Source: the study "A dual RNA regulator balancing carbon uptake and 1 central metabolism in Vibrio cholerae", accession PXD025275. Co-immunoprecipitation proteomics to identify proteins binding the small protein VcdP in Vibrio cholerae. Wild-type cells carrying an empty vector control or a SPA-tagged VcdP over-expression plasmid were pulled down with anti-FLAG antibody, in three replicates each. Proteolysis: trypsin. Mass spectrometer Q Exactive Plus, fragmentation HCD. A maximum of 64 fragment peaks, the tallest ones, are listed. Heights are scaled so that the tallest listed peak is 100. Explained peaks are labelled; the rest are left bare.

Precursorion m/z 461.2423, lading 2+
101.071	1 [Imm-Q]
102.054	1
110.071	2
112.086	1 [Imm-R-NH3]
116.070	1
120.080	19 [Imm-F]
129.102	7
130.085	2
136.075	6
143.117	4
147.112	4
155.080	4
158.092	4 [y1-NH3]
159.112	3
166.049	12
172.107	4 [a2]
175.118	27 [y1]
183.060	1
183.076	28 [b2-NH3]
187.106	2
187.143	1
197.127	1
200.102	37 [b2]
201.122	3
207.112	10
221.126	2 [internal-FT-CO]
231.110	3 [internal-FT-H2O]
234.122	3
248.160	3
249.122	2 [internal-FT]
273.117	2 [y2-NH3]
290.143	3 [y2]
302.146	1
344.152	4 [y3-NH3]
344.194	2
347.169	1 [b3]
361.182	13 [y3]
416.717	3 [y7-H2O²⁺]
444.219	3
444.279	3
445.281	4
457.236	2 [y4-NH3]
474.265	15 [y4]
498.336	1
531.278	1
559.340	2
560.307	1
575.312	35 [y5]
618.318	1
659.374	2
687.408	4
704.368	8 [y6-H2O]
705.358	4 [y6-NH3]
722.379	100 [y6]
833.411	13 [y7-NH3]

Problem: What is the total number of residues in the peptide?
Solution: 8 amino acid residues.

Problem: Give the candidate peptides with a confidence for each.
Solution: AQFTLADR
Confidence in the match: 99%

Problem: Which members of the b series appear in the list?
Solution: b2 and b3.

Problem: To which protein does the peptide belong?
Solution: Retropepsin-like aspartic endopeptidase domain-containing protein (VC_1162, Q9KSU4), residues 206 to 213.